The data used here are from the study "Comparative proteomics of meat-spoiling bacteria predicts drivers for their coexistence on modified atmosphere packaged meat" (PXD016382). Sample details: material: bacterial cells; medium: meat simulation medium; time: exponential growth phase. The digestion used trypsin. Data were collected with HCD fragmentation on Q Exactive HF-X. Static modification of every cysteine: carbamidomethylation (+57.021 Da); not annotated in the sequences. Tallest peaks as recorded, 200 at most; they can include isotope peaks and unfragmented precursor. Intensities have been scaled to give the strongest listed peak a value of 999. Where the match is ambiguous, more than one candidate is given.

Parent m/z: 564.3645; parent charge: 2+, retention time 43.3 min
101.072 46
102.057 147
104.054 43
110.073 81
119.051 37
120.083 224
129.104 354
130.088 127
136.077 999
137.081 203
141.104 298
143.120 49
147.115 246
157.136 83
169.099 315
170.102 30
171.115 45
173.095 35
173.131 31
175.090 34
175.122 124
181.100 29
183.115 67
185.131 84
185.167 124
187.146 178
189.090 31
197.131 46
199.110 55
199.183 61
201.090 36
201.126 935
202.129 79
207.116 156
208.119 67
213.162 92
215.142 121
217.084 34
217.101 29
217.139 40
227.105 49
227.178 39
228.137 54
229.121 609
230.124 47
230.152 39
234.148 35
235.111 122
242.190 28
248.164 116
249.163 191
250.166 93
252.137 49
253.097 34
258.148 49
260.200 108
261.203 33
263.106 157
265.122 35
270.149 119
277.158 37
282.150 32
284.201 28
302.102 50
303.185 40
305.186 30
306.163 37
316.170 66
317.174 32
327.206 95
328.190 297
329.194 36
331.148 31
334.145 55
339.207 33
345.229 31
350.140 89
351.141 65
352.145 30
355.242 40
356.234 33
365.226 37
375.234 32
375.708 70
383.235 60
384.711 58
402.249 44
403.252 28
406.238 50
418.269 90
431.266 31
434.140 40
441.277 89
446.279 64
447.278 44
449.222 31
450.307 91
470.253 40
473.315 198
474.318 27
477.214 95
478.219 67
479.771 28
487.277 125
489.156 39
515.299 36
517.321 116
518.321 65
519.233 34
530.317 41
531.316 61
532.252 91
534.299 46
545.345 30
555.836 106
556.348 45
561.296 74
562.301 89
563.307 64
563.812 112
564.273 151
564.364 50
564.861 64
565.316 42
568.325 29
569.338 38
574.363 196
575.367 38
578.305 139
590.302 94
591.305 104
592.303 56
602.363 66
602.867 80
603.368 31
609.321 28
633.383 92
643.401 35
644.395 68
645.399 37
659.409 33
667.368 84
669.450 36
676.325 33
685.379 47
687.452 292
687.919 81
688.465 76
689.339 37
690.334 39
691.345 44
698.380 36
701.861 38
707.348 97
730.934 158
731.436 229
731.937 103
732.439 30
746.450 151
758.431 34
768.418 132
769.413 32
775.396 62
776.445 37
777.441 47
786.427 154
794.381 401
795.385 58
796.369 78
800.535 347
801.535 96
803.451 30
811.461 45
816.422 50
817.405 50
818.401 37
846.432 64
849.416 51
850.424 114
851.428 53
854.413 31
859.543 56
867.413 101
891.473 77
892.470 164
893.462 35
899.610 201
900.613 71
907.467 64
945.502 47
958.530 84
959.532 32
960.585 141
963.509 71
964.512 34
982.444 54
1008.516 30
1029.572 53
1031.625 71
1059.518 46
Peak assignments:
m/z 147.115: y_1
m/z 473.315: y_4
m/z 574.363: y_5
m/z 687.452: y_6
m/z 800.535: y_7
m/z 899.610: y_8
m/z 450.307: y_8²⁺
m/z 229.121: b_2
m/z 328.190: b_3
m/z 441.277: b_4
m/z 129.104: y_1-H2O
m/z 130.088: y_1-NH3
m/z 556.348: y_5-H2O
m/z 201.126: a_2
m/z 564.364: precursor²⁺
m/z 327.206: int(PTK)
m/z 202.129: a_2 13C
m/z 230.124: b_2 13C
m/z 329.194: b_3 13C
m/z 474.318: y_4 13C
m/z 564.861: precursor²⁺ 13C
m/z 575.367: y_5 13C
m/z 801.535: y_7 13C
m/z 900.613: y_8 13C
Assignment: DIVLLTPTKK
Est. probability: 0.99
Modifications: none; Theoretical neutral mass: 1126.6962 Da; Mass error: +16.2 ppm; Cleavages seen: 6 of 9; Observed mass: 1126.714 Da; Order taken from the database: D1-I2, P7-K9
Likely also present: ALVAVEGDIDK (2+, m/z 565.32): b_2 185.131, b_3 284.201, b_4 355.242, y_6 676.325, y_7 775.396, y_8 846.432, y_9 945.502